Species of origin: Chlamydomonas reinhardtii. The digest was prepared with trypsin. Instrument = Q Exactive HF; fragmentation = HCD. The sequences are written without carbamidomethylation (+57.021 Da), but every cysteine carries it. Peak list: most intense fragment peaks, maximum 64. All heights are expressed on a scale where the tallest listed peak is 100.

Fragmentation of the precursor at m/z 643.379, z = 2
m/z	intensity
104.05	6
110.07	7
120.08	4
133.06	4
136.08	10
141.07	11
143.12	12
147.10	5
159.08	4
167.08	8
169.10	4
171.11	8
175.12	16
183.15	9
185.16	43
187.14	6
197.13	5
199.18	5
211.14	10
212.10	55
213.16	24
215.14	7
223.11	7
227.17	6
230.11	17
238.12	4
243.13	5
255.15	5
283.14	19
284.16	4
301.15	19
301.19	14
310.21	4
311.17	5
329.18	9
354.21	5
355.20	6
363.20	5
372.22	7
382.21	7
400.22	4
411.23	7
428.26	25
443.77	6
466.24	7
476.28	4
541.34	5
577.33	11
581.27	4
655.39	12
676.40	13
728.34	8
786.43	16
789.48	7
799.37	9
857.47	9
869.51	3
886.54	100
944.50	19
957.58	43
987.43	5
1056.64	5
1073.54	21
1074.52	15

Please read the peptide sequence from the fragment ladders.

The neutral mass of the precursor (m/z 643.379, 2+) is 1284.743 Da.

y ions read from the C-terminal end; the starting point is water plus a proton (19.018):
y1 175.12: +156.10 = R
y3 363.20: +188.08 = a gap that could be G + M, or S + T
y4 476.28: +113.08 = L/I
y5 577.33: +101.05 = T
y6 676.40: +99.07 = V
y7 789.48: +113.08 = L/I
y8 886.54: +97.06 = P
y9 957.58: +71.04 = A
y10 1056.64: +99.06 = V
Subtract the last y ion from the whole peptide (MH+): 229.11 = a gap that could be Q + T

Take a proton (1.007) as the start and read the b series from the N-terminus:
b2 159.08: +158.07 = a gap that could be A + S, or G + T
b3 230.11: +71.03 = A
b4 329.18: +99.07 = V
b5 400.22: +71.04 = A

From these steps alone: [158.07]AVAPLVTL[188.08]R. Mass does not tell L from I, so L stands for either.

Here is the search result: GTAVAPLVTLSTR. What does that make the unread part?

158.07: GT, 158.069 by calculation
188.08: ST, 188.080 by calculation
Whole peptide: calculated 1284.740 Da, measured 1284.743.

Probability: 0.99
Annotated peaks:
b2-H2O: 141.07
int. AV-CO: 143.12
b2: 159.08
int. AP: 169.10
int. AV: 171.11
y1: 175.12
int. PL-CO: 183.15
int. TL-CO: 187.14
int. TL-H2O: 197.13
int. PL: 211.14
b3-H2O: 212.10
int. TL: 215.14
b3: 230.11
a4: 301.19
int. PLV: 310.21
b4-H2O: 311.17
b4: 329.18
y3: 363.20
a5: 372.22
b5-H2O: 382.21
b5: 400.22
y8^2: 443.77
y4: 476.28
y5: 577.33
y6: 676.40
y7: 789.48
y8-NH3: 869.51
y8: 886.54
y9: 957.58
y10: 1056.64
Looks chimeric with: VLESAMNLPGVR, 2+, precursor 643.35. Ions: b2 213.16, y4 428.26, y5 541.34, y6 655.39, y7 786.43, y8 857.47, y9 944.50, y10 1073.54